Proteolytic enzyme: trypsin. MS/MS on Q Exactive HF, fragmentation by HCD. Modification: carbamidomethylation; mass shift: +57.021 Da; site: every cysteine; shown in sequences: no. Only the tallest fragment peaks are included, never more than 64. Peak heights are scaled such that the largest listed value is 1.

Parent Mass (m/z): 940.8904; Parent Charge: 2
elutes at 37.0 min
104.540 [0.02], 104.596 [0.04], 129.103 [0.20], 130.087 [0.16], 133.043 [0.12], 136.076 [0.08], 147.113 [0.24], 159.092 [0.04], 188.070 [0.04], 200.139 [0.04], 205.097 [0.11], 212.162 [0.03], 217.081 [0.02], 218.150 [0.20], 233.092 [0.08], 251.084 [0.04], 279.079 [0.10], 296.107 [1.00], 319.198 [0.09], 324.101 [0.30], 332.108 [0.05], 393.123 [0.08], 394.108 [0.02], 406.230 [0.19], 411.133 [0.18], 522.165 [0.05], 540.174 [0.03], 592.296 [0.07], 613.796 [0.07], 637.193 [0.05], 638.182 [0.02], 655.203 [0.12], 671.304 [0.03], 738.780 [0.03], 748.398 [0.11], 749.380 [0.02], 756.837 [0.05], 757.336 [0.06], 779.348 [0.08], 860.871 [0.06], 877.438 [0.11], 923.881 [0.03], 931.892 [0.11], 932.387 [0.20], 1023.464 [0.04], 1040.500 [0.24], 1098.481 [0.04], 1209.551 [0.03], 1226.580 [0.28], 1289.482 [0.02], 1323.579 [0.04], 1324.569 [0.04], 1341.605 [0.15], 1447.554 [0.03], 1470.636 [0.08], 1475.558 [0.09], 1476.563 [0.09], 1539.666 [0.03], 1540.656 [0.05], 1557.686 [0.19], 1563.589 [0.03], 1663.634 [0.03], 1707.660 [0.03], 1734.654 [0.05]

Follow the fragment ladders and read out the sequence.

The precursor's neutral mass is 1879.766 Da, given m/z 940.8904 and charge 2+.

y series, reading in from the C-terminus, initial value water plus a proton (19.018):
y1 147.113: +128.095 = K
y2 218.150: +71.037 = A
y3 319.198: +101.048 = T
y4 406.230: +87.032 = S
y? 592.296: +186.066 = maybe W, or A + D, or E + G; order not shown
y? 748.398: +156.102 = R
y? 877.438: +129.040 = E
y? 1040.500: +163.062 = Y
y? 1226.580: +186.080 = W
y? 1341.605: +115.025 = D
y? 1470.636: +129.031 = E
y? 1557.686: +87.050 = S
From the final y ion to the full peptide (MH+): 323.09 = maybe C(+57.02) + Y; order not shown

The b ladder begins at 1.007 (a proton) and is read from the N-terminus:
b2 324.101: +323.094 = maybe C(+57.02) + Y; order not shown
b3 411.133: +87.032 = S
b4 540.174: +129.041 = E
b5 655.203: +115.029 = D
b? 1289.482: +634.279 = a gap (residues unknown)
b? 1475.558: +186.076 = maybe W, or A + D, or E + G; order not shown
b? 1663.634: +188.076 = maybe G + M, or S + T; order not shown
b? 1734.654: +71.020 = A
Interval from the last b ion to the full peptide (MH+ less H2O): 128.11 = K

Reading, N- to C-terminus: [323.094 Da]SEDWYER[186.076 Da]STAK (unresolved stretches are given as masses).

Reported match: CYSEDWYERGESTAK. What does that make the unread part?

C[Carbamidomethyl]Y accounts for the 323.094 gap (calc. 323.094).
GE accounts for the 186.076 gap (calc. 186.064).
Its calculated mass is 1879.768 Da, and the precursor gives 1879.766.

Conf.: almost certain, 99%
Annotated peaks: y1 (147.11), y2 (218.15), y3 (319.20), y4 (406.23), y6 (592.30), y7 (748.40), y8 (877.44), y9 (1040.50), y10 (1226.58), y10(2+) (613.80), y11 (1341.61), y11(2+) (671.30), y12 (1470.64), y13 (1557.69), y13(2+) (779.35), y14(2+) (860.87), b2 (324.10), b3 (411.13), b4 (540.17), b5 (655.20), b9 (1289.48), b11 (1475.56), b13 (1663.63), b14 (1734.65), y1-H2O (129.10), y1-NH3 (130.09), y2-H2O (200.14), y9-NH3 (1023.46), y10-NH3 (1209.55), y11-H2O (1323.58), y11-NH3 (1324.57), y13-H2O (1539.67), y13-NH3 (1540.66), b3-H2O (393.12), b4-H2O (522.17), b5-H2O (637.19), a1 (133.04), a2 (296.11), a11 (1447.55), precursor-H2O(2+) (931.89), precursor-NH3(2+) (932.39), SE internal (217.08), SED internal (332.11), immonium Y (136.08), immonium W (159.09), b11 13C (1476.56)